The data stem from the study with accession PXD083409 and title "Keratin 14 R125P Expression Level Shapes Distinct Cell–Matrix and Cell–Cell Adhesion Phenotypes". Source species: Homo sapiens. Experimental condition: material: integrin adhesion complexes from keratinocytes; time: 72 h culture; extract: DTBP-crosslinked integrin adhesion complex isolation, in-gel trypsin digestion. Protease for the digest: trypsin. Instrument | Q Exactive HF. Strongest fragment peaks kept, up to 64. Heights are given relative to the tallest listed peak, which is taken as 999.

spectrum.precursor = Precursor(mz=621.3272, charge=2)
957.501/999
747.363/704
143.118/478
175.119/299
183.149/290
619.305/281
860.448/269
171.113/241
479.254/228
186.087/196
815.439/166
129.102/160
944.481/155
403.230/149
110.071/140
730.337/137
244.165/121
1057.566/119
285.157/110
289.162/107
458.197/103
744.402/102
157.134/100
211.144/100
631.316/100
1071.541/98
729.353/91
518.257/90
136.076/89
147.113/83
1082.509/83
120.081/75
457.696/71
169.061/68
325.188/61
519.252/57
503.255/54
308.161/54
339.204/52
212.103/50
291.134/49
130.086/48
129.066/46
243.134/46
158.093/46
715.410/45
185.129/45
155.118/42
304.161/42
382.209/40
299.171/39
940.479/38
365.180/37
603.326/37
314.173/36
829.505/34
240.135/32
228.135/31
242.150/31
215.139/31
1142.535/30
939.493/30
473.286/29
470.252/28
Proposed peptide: GLNPIQTDVER (prob. 0.99)
PTMs: none
Bonds covered: 9 of 10
Annotated peaks: {"957.501": "y8", "747.363": "y6", "143.118": "a2", "175.119": "y1", "183.149": "PI-CO internal", "619.305": "y5", "860.448": "y7", "171.113": "b2", "479.254": "y8++", "403.230": "y3", "730.337": "y6-NH3", "285.157": "b3", "211.144": "PI internal", "1071.541": "y9", "729.353": "y6-H2O", "518.257": "y4", "325.188": "LNP internal", "339.204": "PIQ internal", "212.103": "NP internal", "158.093": "y1-NH3", "304.161": "y2", "382.209": "b4", "940.479": "y8-NH3", "365.180": "b4-NH3", "228.135": "LN internal", "242.150": "IQ internal", "939.493": "y8-H2O", "470.252": "y8-H2O++"}